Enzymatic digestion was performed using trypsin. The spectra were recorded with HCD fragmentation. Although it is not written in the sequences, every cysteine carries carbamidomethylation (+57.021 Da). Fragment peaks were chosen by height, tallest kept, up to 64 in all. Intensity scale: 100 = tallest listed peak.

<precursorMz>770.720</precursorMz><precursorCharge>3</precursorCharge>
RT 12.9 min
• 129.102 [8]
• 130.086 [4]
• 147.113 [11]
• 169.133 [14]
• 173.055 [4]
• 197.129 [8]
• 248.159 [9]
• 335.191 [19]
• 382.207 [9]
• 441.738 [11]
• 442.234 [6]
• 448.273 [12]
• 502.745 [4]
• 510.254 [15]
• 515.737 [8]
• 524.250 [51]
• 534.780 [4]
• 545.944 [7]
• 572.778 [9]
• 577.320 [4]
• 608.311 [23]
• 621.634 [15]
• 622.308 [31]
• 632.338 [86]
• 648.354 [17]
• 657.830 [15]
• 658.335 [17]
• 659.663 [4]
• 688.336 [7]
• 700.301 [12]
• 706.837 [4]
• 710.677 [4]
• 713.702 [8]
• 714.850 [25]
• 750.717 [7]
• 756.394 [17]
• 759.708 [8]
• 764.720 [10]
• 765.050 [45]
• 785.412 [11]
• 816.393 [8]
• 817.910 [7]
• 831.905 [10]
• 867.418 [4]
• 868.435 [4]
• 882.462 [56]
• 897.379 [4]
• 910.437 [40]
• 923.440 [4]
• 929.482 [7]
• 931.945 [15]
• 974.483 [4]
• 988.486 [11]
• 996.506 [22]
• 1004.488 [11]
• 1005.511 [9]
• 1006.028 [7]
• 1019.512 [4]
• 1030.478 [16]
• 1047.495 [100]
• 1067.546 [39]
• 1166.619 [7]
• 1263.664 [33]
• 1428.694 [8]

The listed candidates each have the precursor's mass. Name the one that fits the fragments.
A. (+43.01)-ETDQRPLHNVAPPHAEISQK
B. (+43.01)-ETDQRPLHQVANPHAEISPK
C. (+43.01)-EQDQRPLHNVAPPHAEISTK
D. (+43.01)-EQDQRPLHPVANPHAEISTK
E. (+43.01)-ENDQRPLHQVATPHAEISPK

Final answer: D, (+43.01)-EQDQRPLHPVANPHAEISTK. Matched b and y ions by option: 2 for A, 2 for B, 23 for C, 28 for D and 2 for E.

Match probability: 90%
Peak labels: y1 at 147.11, y2 at 248.16, y3 at 335.19, y4 at 448.27, y5 at 577.32, y6 at 648.35, y7 at 785.41, y8 at 882.46, y8^2 at 441.74, y9 at 996.51, y10 at 1067.55, y11 at 1166.62, y12 at 1263.66, y12^2 at 632.34, b1 at 173.06, b5 at 700.30, b7 at 910.44, b8 at 1047.50, b8^2 at 524.25, b9^2 at 572.78, b10^2 at 622.31, b11^2 at 657.83, b12 at 1428.69, b12^2 at 714.85, b14^2 at 831.91, b15^2 at 867.42, b16^2 at 931.95, b17^2 at 988.49, y1-H2O at 129.10, y1-NH3 at 130.09, b8-NH3 at 1030.48, b8-NH3^2 at 515.74, b16-NH3^2 at 923.44, parent-H2O^3 at 764.72, parent-NH3^3 at 765.05, int. PV-CO at 169.13, int. PV at 197.13, int. PVAN at 382.21, b11^2 13C at 658.34